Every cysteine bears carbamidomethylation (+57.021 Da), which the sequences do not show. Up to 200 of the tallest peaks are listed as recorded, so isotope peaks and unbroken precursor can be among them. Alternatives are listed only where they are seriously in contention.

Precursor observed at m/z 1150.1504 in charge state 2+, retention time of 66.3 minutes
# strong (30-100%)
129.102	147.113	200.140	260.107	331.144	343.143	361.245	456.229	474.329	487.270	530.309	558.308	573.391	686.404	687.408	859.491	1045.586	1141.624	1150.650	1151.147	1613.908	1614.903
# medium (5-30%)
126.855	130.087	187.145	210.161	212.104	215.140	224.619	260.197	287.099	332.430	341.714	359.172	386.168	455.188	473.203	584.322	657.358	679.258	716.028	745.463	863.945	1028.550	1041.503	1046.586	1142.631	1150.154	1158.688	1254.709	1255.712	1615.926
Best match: KVAGMAKPNMIISVNGDVITIK
Estimated probability: 99%
Modifications: none
Elemental formula: C101H179N27O29S2
Precursor mass error: +2.6 ppm
Protein match: Fatty acid-binding protein, adipocyte (FABP4, P15090)
Residues: 32-53
Organism: Homo sapiens
Order not shown by the fragments: K1-M5, P8-I11, S13-V14, N15-V18
Annotation: b7 686.404, y1-H2O 129.102, y15 1613.908, b6 558.308, y3 361.245, y15 M+1 1614.903, int. PNM 343.143, b11 1141.624, int. AGMA 331.144, y8 859.491, int. PNMI 456.229, b5 487.270, y10 1045.586, int. AGM 260.107, b7 M+1 687.408, y1 147.113, y4 474.329, int. AK 200.140, a6 530.309, prec++ 1150.154, y2 260.197, int. VNGD 386.168, b12 M+1 1255.712, b12 1254.709, b11 M+1 1142.631, int. NGD 287.099, y1-NH3 130.087, int. PN 212.104, int. IT-CO 187.145, y10 M+1 1046.586, int. IT 215.140, b2-H2O 210.161

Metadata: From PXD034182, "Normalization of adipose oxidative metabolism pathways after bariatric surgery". Sample: Homo sapiens. Conditions of this sample: material: subcutaneous abdominal adipose tissue; clinical group: morbid obesity; time: baseline (at surgery). Digested with trypsin. Spectra were recorded on Q Exactive HF using HCD fragmentation.